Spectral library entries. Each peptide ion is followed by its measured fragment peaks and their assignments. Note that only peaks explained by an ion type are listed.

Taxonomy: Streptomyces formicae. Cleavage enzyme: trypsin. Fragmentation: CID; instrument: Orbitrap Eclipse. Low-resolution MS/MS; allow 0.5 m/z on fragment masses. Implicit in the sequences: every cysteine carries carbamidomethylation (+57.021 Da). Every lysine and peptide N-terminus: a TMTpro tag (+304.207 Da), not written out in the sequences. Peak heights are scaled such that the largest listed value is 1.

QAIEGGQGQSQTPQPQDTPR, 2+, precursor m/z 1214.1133
<373.2, 0.114>[y3] <433.3, 0.133>[b1] <504.3, 0.132>[b2] <617.4, 0.220>[b3] <713.4, 0.490>[y6]
<746.4, 0.348>[b4] <803.4, 0.086>[b5] <860.5, 0.077>[b6] <920.4, 0.035>[y8-18] <921.5, 0.039>[y8-17]
<938.5, 1.000>[y8] <939.5, 0.132>[y8 isotope] <988.6, 0.253>[b7] <1039.5, 0.321>[y9] <1040.5, 0.042>[y9 isotope]
<1045.5, 0.066>[b8] <1149.5, 0.030>[y10-18] <1150.5, 0.036>[y10-17] <1167.6, 0.109>[y10] <1173.6, 0.259>[b9]
<1174.5, 0.039>[b9 isotope] <1254.6, 0.274>[y11] <1255.7, 0.043>[y11 isotope] <1260.6, 0.121>[b10] <1370.7, 0.073>[b11-18]
<1382.7, 0.038>[y12] <1388.7, 0.257>[b11] <1389.6, 0.040>[b11 isotope] <1439.7, 0.242>[y13] <1440.7, 0.050>[y13 isotope]
<1461.7, 0.041>[a12] <1471.7, 0.151>[b12-18] <1489.8, 0.717>[b12] <1490.7, 0.123>[b12 isotope] <1550.7, 0.029>[y14-17]
<1567.7, 0.044>[y14] <1624.7, 0.103>[y15] <1664.7, 0.039>[y16-17] <1681.8, 0.608>[y16] <1682.7, 0.125>[y16 isotope]
<1686.8, 0.040>[a14] <1696.8, 0.033>[b14-18] <1714.8, 0.521>[b14] <1715.8, 0.045>[b14 isotope] <1792.8, 0.079>[y17-18]
<1810.8, 0.348>[y17] <1811.9, 0.078>[b15] <1923.9, 0.144>[y18] <1939.9, 0.062>[b16] <1994.9, 0.199>[y19]
<1996.0, 0.036>[y19 isotope]
Posterior probability: 99%

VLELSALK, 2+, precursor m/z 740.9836
<376.1, 0.126>[a1] <404.3, 0.643>[b1] <405.3, 0.092>[b1 isotope] <451.3, 0.970>[y1] <517.3, 0.362>[b2]
<564.4, 0.313>[y2] <618.4, 0.274>[a3 or y3-17] <635.6, 0.270>[y3] <646.4, 0.627>[b3] <722.4, 0.792>[y4]
<731.9, 0.403>[parent-18(2+)] <759.5, 0.477>[b4] <760.5, 0.087>[b4 isotope] <835.5, 0.438>[y5] <846.5, 0.300>[b5]
<899.5, 0.111>[b6-18] <917.4, 0.321>[b6] <964.5, 0.354>[y6] <1030.6, 0.417>[b7] <1031.6, 0.104>[b7 isotope]
<1077.6, 1.000>[y7]
Posterior probability: 99%